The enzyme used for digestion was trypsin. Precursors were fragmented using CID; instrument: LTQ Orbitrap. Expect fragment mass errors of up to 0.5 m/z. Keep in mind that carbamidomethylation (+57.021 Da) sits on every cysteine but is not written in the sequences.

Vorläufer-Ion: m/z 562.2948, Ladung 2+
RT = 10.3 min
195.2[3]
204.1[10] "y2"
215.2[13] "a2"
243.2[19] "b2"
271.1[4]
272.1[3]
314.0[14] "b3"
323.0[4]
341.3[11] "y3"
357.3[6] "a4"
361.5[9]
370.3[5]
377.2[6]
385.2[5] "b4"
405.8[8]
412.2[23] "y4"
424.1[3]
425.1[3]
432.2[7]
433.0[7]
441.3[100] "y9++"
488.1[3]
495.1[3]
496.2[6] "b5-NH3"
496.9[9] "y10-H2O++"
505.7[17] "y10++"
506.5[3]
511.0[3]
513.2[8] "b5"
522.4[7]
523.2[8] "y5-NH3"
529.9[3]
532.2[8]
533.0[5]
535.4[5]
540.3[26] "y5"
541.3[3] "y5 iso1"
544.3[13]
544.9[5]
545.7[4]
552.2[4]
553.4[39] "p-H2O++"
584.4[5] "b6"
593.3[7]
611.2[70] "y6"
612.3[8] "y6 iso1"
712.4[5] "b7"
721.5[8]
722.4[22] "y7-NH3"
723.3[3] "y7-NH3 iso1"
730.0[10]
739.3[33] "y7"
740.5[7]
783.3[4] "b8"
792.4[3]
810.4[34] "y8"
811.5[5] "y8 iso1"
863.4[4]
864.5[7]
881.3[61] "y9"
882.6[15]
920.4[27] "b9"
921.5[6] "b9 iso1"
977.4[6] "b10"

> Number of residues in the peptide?
It has 11 residues.

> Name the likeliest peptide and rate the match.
{"LEAAQAQAHGK": 0.99}

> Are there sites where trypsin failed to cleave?
It has none.